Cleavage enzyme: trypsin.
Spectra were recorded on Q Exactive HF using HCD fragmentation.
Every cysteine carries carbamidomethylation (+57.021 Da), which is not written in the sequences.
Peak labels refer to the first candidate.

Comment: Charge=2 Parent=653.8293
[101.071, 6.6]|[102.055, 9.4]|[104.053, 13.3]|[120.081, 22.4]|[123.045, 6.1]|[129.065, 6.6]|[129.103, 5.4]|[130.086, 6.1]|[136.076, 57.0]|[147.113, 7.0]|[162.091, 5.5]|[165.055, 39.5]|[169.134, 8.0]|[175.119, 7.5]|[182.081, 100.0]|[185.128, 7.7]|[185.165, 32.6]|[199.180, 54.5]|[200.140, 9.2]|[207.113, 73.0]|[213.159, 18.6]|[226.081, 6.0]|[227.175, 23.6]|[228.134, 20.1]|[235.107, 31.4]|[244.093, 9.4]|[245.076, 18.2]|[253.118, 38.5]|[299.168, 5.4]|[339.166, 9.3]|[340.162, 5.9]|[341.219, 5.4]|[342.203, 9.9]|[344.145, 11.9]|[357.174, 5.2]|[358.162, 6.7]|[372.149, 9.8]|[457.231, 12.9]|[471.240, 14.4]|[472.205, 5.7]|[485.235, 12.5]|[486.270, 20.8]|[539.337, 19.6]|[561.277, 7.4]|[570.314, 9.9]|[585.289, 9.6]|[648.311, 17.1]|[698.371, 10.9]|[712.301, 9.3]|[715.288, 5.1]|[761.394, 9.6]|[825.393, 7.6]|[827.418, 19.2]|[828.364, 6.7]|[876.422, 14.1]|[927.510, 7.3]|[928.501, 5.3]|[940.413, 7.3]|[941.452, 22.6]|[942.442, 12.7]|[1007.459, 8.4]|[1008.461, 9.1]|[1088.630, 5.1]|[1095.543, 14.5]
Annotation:
y1 182.08
immonium Y 136.08
a2 199.18
y2 253.12
y2-H2O 235.11
b2 227.18
b9 941.45
int. VGA 228.13
b8 827.42
b4 471.24
int. IDEV 457.23
int. DEV 344.15
b7 698.37
b3 342.20
b5 570.31
int. GAEN 372.15
immonium E 102.06
int. ENI-H2O 339.17
int. IDE 358.16
int. NIA 299.17
int. ENI 357.17
Peptide matches:
1) LIDEVGAENIAY, 0.99
Formula: C58H91N13O21
Intensity explained: 47%
Observed mass: 1305.644 Da
Termini: one end was not made by the enzyme